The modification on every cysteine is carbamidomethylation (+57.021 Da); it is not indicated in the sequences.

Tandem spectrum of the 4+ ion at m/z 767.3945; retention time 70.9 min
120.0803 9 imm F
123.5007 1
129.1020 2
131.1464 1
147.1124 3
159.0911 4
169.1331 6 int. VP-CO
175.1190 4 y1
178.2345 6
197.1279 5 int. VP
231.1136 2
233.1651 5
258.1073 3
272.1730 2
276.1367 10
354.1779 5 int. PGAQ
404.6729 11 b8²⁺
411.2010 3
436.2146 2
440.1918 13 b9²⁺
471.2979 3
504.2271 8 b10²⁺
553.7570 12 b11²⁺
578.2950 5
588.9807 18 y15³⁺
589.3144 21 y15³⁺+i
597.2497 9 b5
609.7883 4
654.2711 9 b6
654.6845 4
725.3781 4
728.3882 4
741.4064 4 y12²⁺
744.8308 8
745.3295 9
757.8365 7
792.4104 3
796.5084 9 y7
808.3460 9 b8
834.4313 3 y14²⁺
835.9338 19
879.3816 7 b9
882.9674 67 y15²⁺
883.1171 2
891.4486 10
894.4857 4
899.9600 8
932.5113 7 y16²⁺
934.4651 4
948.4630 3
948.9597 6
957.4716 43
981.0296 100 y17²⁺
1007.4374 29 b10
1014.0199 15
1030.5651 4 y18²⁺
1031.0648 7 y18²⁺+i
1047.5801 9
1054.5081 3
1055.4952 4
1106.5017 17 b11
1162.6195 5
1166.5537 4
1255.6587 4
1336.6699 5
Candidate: HDACLGPGAQVPVPADFCQHLPKPVTVR (highly likely)
Formula: C135H212N40O38S2; Precursor error: +5.3 ppm; Intensity explained: 62%; Bonds covered: 12 of 27; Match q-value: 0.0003; Precursor neutral mass: 3065.549 Da

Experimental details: Proteolytic enzyme: trypsin. Mass spectrometer Orbitrap Fusion Lumos, fragmentation HCD.